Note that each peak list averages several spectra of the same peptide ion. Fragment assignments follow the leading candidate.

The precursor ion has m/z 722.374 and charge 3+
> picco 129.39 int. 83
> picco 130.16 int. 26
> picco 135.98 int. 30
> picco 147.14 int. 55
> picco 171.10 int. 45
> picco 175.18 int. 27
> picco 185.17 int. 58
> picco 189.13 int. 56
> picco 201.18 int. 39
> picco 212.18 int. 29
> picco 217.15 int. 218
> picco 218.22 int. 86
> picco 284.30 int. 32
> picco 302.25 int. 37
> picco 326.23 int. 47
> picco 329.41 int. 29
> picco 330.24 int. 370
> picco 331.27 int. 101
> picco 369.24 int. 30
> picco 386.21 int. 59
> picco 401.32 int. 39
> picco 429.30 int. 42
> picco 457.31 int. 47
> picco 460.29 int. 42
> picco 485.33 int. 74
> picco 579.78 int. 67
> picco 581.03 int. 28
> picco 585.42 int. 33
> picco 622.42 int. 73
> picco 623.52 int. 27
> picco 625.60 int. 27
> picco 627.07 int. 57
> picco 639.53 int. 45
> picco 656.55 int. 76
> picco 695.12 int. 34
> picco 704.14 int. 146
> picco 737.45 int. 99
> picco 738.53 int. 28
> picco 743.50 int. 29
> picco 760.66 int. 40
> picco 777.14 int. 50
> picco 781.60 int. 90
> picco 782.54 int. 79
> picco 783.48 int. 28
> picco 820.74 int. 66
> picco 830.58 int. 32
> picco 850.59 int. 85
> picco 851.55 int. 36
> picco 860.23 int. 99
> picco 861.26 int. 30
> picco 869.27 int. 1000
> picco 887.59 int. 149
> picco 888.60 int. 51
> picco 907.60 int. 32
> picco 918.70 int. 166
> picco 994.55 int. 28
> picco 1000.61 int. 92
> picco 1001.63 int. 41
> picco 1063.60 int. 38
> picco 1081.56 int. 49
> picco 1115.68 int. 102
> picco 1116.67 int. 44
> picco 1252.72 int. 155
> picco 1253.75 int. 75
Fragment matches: y1 (147.14) | a2 (189.13) | y2-NH3 (201.18) | b2 (217.15) | y2 (218.22) | a3 (302.25) | b3 (330.24) | y3 (331.27) | a4 (401.32) | b4 (429.30) | y4 (460.29) | a6 (585.42) | y12++ (627.07) | y6 (656.55) | y7 (743.50) | y15++ (777.14) | y8 (830.58) | y17-H2O++ (860.23) | y17++ (869.27) | y9 (887.59) | y9 isotope (888.60) | y18++ (918.70) | y10 (1000.61) | y10 isotope (1001.63) | y11 (1115.68) | y11 isotope (1116.67) | y12 (1252.72) | y12 isotope (1253.75)
First choice: TDIVPSSNVHDIGSSPVEIAK
Probability: 0.99
Formula: C93H153N25O34; Theoretical neutral mass: 2164.1012 Da; Order not shown by the fragments: T1-D2, P5-S6, S7-V9, P16-V17

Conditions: The sample is from Zea mays. Fragmented using HCD. Fragment tolerance: 0.5 m/z.